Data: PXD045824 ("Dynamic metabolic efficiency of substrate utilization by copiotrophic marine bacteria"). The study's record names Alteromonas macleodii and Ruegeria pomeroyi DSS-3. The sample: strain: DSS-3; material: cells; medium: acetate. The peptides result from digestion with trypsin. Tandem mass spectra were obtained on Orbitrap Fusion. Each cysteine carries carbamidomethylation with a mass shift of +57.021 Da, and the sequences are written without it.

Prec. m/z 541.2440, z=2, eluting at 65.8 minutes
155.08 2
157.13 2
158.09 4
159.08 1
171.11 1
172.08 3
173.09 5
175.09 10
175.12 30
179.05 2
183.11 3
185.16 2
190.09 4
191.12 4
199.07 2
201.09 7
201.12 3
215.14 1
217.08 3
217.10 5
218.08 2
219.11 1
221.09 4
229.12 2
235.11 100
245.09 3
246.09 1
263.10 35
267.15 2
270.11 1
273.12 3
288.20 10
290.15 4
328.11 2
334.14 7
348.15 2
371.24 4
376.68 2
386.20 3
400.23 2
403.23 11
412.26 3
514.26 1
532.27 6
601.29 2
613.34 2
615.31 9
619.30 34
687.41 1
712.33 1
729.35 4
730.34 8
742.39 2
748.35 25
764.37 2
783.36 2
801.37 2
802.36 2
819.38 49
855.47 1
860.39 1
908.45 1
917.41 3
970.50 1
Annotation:
mz,ion
158.09,y1-NH3
173.09,int(AE-CO)
175.12,y1
191.12,int(FA-CO)
199.07,int(ES-H2O)
201.09,int(AE)
201.12,int(LD-CO)
217.08,int(ES)
219.11,int(FA)
229.12,int(LD)
235.11,a2
245.09,b2-H2O
263.10,b2
273.12,y2-NH3
290.15,y2
334.14,b3
348.15,int(FAE)
386.20,y3-NH3
403.23,y3
514.26,y4-H2O
532.27,y4
601.29,y5-H2O
619.30,y5
730.34,y6-H2O
748.35,y6
801.37,y7-H2O
802.36,y7-NH3
819.38,y7
Peptide call: DFAESELDR
Confidence: 0.99
Runners-up: none found
PTMs: none
Elemental formula: C45H68N12O19
Precursor error: +1.0 ppm
Explained intensity: 78%
Backbone bonds with an ion: 7 of 8
Protein match: Efflux transporter, RND family, MFP subunit (SPO1497, Q5LTB7)
Position in protein: 137-145
Taxon: Ruegeria pomeroyi
Precursor neutral mass: 1080.473 Da
Residues whose order the peaks leave open: D1-F2